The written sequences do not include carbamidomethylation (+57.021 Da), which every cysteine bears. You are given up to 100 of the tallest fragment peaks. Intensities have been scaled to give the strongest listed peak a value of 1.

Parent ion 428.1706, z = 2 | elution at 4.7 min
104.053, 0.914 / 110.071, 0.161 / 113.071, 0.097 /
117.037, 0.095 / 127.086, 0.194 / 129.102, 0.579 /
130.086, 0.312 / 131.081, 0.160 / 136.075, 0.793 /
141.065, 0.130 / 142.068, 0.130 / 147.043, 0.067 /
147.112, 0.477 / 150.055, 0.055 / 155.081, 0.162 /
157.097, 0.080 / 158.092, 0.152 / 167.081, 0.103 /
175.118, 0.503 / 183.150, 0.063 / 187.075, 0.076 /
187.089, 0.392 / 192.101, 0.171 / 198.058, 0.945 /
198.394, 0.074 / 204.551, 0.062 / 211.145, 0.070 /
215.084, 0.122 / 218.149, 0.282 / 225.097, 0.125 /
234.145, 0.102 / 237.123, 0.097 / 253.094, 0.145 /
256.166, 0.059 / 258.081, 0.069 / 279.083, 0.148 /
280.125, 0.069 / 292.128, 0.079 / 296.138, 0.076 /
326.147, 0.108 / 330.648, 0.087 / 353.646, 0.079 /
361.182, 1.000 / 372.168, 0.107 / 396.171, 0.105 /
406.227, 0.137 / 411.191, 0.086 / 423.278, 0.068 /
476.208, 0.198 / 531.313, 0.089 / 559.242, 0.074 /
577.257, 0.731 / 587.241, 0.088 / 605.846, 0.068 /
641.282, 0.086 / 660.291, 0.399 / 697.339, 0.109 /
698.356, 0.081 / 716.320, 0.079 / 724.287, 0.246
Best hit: MM[+15.9949]TDGER 95%
Modifications: oxidation on M2; Theoretical neutral mass: 854.3262 Da; Error: +0.5 ppm; Bonds covered: 5 of 6; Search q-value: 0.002
Matched peaks:
imm. M 104.053
y1-NH3 158.092
y1 175.118
b2-CH4SO 215.084
b2 279.083
y5-H2O 2+ 280.125
y6-H2O 2+ 353.646
y3 361.182
precursor-CH4SO 2+ 396.171
y4 476.208
y5-H2O 559.242
y5 577.257
y6-CH4SO 660.291
y6 724.287

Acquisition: Digestion enzyme: trypsin. Note that the data were acquired on Q Exactive with HCD fragmentation.